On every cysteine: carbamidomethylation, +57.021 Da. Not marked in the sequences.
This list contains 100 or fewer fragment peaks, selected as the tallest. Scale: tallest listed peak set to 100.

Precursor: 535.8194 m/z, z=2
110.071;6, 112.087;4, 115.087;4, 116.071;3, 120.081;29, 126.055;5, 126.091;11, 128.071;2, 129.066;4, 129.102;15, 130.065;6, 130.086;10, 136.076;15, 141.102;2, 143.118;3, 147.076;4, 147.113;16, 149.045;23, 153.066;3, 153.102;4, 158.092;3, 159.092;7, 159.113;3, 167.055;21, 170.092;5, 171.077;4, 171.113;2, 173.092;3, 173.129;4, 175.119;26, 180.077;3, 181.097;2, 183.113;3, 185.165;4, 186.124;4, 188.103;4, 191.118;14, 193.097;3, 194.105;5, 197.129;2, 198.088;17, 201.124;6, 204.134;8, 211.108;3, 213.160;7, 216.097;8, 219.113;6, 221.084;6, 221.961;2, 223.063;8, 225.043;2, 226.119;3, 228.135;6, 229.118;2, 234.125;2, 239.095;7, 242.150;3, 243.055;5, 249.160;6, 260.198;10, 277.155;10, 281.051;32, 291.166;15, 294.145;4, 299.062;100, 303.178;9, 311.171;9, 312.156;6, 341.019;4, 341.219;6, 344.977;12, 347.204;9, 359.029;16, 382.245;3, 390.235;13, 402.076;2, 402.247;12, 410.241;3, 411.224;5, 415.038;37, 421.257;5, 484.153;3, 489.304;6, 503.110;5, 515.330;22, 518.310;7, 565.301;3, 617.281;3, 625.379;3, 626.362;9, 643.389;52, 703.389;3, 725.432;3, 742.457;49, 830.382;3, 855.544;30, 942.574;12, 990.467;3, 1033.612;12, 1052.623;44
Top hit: QSIVQLVQR, confident
Modifications: none | Molecular formula: C46H83N15O14 | Error: -0.1 ppm | Bond coverage: 8 of 8 | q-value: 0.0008 | Termini: one end was not made by the enzyme | Residues whose order the peaks leave open: none
Peak annotations:
175.119,y1 +R
303.178,y2 +Q
402.247,y3 +V
515.330,y4 +L
643.389,y5 +Q
742.457,y6 +V
855.544,y7 +I
942.574,y8 +S
216.097,b2 +QS
158.092,y1-NH3
626.362,y5-NH3
725.432,y6-NH3
198.088,b2-H2O
311.171,b3-H2O
312.156,b3-NH3
410.241,b4-H2O
411.224,b4-NH3
188.103,a2
341.219,int. IVQ
112.087,immonium R-NH3

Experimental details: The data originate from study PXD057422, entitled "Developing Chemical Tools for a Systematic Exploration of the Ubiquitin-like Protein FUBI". Organism: Homo sapiens. Protease used: trypsin. Instrument: Orbitrap Exploris 480. Fragment peaks have been charge-reduced to 1+ wherever their charge could be determined.